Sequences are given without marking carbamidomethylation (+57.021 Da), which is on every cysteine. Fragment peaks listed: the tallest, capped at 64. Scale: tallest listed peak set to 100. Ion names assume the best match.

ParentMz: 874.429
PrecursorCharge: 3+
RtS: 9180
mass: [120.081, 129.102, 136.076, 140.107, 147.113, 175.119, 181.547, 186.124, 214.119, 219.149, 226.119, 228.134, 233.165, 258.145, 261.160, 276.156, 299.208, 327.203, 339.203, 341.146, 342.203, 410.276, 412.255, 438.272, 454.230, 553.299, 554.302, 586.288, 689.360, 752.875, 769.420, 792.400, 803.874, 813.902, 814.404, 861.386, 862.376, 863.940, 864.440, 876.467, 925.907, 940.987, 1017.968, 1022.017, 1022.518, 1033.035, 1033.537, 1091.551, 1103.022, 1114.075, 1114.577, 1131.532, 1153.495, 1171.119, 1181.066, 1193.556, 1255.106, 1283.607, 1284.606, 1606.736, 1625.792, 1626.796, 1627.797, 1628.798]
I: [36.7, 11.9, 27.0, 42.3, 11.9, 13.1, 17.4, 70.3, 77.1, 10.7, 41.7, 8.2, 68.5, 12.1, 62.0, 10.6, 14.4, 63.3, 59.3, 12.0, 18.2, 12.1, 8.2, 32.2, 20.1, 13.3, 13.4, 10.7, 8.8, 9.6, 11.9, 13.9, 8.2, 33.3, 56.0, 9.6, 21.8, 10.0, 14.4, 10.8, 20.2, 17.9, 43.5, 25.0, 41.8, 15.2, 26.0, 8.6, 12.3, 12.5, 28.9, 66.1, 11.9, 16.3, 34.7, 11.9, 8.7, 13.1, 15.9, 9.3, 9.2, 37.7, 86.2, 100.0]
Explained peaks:
y1 +K	147.11
y2 +E	276.16
y4 +YF	586.29
y12	1606.74
y12++	803.87
y13++ +D	861.39
y14++ +E	925.91
y15++ +K[Propionyl]	1017.97
y17++ +GI	1103.02
y18++ +G	1131.53
y19++ +V	1181.07
b2 +IF	261.16
y1-H2O	129.10
y2-H2O	258.15
a2	233.17
internal VGG	214.12
internal GGI	228.13
internal VGGI	327.20
internal GGIK[Propionyl]	412.26
F immonium	120.08
Y immonium	136.08
Rank 1: IFVGGIK[Propionyl]EDTEEYNLRDYFEK, very likely
Mods: propionylation on K7
Chemical formula: C120H177N27O39
Calculated mass: 2620.2697 Da
Share of listed intensity explained: 36%

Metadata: The study covers Escherichia coli and Homo sapiens. Conditions of this sample: strain: A549; material: cells; treatment: 4% formaldehyde fixation; dose: 1 mM labeling reagent; time: 30 min labeling; medium: Ham's F-12K with 10% FBS. enzyme=trypsin. Data were collected with HCD fragmentation on Orbitrap Eclipse.